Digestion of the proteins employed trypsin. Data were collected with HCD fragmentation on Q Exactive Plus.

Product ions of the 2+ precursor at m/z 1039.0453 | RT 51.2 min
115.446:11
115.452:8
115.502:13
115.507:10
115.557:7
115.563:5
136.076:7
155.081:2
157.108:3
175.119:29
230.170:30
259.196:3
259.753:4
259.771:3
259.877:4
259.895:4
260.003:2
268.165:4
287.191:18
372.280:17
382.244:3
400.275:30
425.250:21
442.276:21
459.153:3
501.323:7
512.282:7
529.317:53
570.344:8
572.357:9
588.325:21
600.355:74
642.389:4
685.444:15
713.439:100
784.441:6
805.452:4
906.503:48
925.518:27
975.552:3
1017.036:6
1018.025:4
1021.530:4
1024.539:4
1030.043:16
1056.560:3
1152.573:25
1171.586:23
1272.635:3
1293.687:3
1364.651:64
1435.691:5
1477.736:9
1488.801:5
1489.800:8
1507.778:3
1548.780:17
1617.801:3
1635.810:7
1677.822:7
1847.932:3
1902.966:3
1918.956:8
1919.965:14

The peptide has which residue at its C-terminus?
R = arginine.

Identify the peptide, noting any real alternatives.
[TMT6plex]-GIEALPDMDTYLSPGLR (99%)

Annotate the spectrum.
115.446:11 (unknown)
115.452:8 (unknown)
115.502:13 (unknown)
115.507:10 (unknown)
115.557:7 (unknown)
115.563:5 (unknown)
136.076:7 (imm. Y)
155.081:2 (internal-PG)
157.108:3 (y1-H2O)
175.119:29 (y1)
230.170:30 (intact tag)
259.196:3 (a1)
259.753:4 (unknown)
259.771:3 (unknown)
259.877:4 (unknown)
259.895:4 (unknown)
260.003:2 (unknown)
268.165:4 (internal-PGL)
287.191:18 (b1)
372.280:17 (a2)
382.244:3 (unknown)
400.275:30 (b2)
425.250:21 (y4-NH3)
442.276:21 (y4)
459.153:3 (internal-PDMD)
501.323:7 (a3)
512.282:7 (y5-NH3)
529.317:53 (b3)
570.344:8 (unknown)
572.357:9 (a4)
588.325:21 (unknown)
600.355:74 (b4)
642.389:4 (y6)
685.444:15 (a5)
713.439:100 (b5)
784.441:6 (unknown)
805.452:4 (y7)
906.503:48 (y8)
925.518:27 (b7)
975.552:3 (unknown)
1017.036:6 (unknown)
1018.025:4 (unknown)
1021.530:4 (y9)
1024.539:4 (unknown)
1030.043:16 (precursor-H2O(2+))
1056.560:3 (b8)
1152.573:25 (y10)
1171.586:23 (b9)
1272.635:3 (b10)
1293.687:3 (unknown)
1364.651:64 (y12)
1435.691:5 (b11)
1477.736:9 (y13)
1488.801:5 (unknown)
1489.800:8 (unknown)
1507.778:3 (unknown)
1548.780:17 (b12)
1617.801:3 (b13-H2O)
1635.810:7 (b13)
1677.822:7 (y15)
1847.932:3 (unknown)
1902.966:3 (b16)
1918.956:8 (unknown)
1919.965:14 (unknown)

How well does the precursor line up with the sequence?
Theoretical m/z = 1039.0455, thus error = -0.2 ppm.

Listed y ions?
y1, y4, y6, y7, y8, y9, y10, y12, y13 and y15.